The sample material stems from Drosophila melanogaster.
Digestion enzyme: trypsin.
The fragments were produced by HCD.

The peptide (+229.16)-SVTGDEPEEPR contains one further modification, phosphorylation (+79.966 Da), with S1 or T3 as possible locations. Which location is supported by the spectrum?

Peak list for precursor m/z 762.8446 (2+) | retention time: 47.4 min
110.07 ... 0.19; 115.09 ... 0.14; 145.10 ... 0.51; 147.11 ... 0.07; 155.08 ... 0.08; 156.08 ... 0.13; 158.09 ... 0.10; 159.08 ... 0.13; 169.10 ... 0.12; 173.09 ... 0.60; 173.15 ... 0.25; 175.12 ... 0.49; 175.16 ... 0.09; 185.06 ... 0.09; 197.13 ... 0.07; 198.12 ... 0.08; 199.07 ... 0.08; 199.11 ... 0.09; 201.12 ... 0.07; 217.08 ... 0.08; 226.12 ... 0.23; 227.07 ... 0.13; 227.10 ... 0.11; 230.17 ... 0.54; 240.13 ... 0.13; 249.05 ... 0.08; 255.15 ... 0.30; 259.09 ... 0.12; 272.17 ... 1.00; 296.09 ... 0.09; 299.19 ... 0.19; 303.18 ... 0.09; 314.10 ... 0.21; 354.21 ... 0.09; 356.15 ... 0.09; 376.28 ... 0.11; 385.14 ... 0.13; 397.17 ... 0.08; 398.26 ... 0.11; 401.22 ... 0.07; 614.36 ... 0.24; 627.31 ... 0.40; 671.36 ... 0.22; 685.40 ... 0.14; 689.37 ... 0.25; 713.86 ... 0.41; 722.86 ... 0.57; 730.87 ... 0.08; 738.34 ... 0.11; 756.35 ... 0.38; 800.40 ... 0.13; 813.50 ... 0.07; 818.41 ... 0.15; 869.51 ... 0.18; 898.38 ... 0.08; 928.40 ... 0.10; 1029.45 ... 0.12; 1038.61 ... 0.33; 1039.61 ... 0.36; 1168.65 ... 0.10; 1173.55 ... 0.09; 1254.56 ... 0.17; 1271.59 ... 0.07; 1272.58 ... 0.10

Assigned site S1: (+229.16)-S(+79.97)VTGDEPEEPR. Ion evidence (b1 at 397.17 and y9 at 1029.45) fits S1, not T3.

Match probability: 0.99
Fragment annotation: 272.17 = y2, 230.17 = intact tag, 175.12 = y1, 713.86 = precursor-H3PO4(2+), 627.31 = y5, 756.35 = y6, 255.15 = y2-NH3, 671.36 = b5-H3PO4, 800.40 = b6-H3PO4, 1029.45 = y9, 738.34 = y6-H2O, 398.26 = b2-H3PO4, 158.09 = y1-NH3, 928.40 = y8, 356.15 = int EPE, 898.38 = b6, 397.17 = b1, 401.22 = y3